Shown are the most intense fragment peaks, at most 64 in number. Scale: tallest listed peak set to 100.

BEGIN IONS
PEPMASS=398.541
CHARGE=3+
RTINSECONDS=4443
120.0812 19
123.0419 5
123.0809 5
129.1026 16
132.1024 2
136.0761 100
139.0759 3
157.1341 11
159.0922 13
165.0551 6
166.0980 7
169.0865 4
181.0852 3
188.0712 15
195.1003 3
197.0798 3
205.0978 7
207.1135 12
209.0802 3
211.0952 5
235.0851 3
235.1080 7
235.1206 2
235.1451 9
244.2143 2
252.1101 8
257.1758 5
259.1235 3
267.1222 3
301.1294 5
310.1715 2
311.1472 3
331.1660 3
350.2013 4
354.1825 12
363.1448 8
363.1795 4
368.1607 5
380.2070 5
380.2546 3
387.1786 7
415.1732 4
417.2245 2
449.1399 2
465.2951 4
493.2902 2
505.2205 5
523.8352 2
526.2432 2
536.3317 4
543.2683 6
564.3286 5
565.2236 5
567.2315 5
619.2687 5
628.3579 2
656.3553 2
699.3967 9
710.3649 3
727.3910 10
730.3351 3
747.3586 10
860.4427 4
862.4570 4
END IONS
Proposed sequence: VYAIKNHYW
Probability correct: 0.99
Monoisotopic mass: 1192.6029 Da
Share of listed intensity explained: 40%
Backbone bonds with an ion: 6 of 8
Source protein: Transmembrane 9 superfamily member 3 (TM9SF3, Q9HD45)
Measured neutral mass: 1192.601 Da
Order not fixed by the main ion series: V1-A3
Peak labels:
205.0978 y1
368.1607 y2
505.2205 y3
619.2687 y4
747.3586 y5
860.4427 y6
730.3351 y5-NH3
235.1451 a2
380.2070 int. KNH
415.1732 int. NHY
493.2902 int. IKNH
543.2683 int. KNHY
136.0761 imm(Y)
159.0922 imm(W)

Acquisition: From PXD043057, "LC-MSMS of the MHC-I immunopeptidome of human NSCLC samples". In terms of species, the sample is from Homo sapiens. Conditions of this sample: material: lung tumor tissue; clinical group: non-small cell lung carcinoma; extract: MHC class I immunoprecipitation (W6/32), eluted peptides. The peptides under study were measured in the absence of a protease digestion step. Measured on orbitrap.